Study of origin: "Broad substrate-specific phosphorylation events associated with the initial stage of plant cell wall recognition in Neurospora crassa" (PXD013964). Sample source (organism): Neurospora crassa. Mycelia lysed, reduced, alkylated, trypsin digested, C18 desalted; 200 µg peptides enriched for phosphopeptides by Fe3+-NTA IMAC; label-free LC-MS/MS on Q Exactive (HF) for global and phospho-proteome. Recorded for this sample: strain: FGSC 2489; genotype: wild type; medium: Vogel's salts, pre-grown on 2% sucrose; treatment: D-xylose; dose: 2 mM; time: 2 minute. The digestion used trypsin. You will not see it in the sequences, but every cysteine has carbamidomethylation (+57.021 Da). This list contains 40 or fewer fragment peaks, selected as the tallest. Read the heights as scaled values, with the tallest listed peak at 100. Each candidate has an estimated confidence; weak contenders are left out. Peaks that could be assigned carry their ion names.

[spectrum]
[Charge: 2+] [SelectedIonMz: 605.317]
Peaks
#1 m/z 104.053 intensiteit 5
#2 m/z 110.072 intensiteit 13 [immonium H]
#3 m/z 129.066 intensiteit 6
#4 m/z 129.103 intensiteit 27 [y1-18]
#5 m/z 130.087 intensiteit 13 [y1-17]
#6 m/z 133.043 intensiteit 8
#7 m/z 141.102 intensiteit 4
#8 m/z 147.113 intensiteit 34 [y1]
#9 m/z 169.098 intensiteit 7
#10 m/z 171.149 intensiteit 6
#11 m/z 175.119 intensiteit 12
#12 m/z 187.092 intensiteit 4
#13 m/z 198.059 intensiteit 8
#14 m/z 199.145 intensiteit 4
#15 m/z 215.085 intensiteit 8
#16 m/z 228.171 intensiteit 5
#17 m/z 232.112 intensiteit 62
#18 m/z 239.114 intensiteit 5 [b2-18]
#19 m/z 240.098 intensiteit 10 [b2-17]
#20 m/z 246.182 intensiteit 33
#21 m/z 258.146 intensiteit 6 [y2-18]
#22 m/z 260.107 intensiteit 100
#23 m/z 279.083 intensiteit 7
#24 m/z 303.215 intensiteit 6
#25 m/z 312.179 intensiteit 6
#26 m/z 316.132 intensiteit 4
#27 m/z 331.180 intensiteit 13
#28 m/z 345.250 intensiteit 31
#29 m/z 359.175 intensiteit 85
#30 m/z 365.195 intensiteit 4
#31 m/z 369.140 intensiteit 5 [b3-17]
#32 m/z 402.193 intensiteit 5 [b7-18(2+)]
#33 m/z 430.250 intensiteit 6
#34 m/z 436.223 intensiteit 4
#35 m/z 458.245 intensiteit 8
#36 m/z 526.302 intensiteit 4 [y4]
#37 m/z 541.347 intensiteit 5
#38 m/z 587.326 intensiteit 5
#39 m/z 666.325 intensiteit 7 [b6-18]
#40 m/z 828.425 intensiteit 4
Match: QQEALNHLEK [60%]